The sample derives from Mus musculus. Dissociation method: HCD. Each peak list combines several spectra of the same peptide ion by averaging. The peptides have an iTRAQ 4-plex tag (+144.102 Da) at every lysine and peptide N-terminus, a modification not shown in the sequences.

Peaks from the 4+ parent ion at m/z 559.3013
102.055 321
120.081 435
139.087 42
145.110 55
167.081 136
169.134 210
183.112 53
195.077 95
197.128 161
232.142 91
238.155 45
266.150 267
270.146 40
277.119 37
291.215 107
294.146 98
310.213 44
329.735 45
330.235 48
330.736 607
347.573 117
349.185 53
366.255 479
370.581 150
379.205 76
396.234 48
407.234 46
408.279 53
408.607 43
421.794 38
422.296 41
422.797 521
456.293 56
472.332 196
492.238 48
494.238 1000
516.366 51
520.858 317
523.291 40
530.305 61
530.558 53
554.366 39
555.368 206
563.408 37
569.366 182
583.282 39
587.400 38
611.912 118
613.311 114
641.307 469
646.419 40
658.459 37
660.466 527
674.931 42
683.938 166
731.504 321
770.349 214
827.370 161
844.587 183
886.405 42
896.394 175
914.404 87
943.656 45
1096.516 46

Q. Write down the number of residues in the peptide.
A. It contains 16 residues.

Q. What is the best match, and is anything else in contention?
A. SFDFEGSLS(+79.97)PVIAPKK 99%

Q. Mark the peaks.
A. [(102.06, "imm E"), (120.08, "imm F"), (145.11, "tag ion"), (169.13, "int PV-CO"), (197.13, "int PV"), (232.14, "b_1+"), (277.12, "int FE"), (291.22, "y_1+"), (310.21, "int PVI"), (330.74, "y_3++"), (347.57, "y_7+++"), (366.26, "y_4++"), (422.80, "y_5++"), (472.33, "y_6++"), (494.24, "b_3+"), (520.86, "y_7++"), (555.37, "y_8-H3PO4++"), (563.41, "y_2+"), (611.91, "y_9-H3PO4++"), (613.31, "a_4+"), (641.31, "b_4+"), (660.47, "y_3+"), (683.94, "y_11-H3PO4++"), (731.50, "y_4+"), (770.35, "b_5+"), (827.37, "b_6+"), (844.59, "y_5+"), (886.41, "a_7+"), (896.39, "b_7-H2O+"), (914.40, "b_7+"), (943.66, "y_6+"), (1096.52, "b_9-H3PO4+")]

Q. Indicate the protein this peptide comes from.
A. Anaphase-promoting complex subunit 1 (Anapc1, P53995), residues 680 to 695.

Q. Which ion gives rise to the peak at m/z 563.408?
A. Ion y_2+ is the peak at m/z 563.408: the last 2 residues (KK), charge 1+.

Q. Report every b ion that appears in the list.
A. b1, b3, b4, b5, b6 and b7.